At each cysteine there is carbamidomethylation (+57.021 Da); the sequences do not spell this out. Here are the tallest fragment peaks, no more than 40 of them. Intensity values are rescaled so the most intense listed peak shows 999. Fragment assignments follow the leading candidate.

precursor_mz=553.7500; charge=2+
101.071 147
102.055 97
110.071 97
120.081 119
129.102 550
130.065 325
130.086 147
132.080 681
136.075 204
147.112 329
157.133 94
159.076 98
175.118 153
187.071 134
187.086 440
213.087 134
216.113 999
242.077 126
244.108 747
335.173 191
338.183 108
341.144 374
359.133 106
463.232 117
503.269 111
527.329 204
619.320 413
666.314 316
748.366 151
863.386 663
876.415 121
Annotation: 147.112 (y1 +K), 335.173 (y3 +GM), 463.232 (y4 +Q), 619.320 (y6 +GV), 748.366 (y7 +E), 863.386 (y8 +D), 244.108 (b2 +GW), 359.133 (b3 +D), 129.102 (y1-H2O), 130.086 (y1-NH3), 216.113 (a2), 159.076 (internal EG-CO), 187.071 (internal EG), 101.071 (immonium Q), 102.055 (immonium E)
Match: GWDEGVQGMK
Probability: 0.99
Molecular formula: C47H71N13O16S
Explained intensity: 58%
Observed mass: 1105.485 Da
Order not shown by the fragments: G1-W2, G5-V6, G8-M9

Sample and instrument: Digestion of the proteins employed trypsin. Fragmentation was carried out by HCD, with Q Exactive HF as the instrument.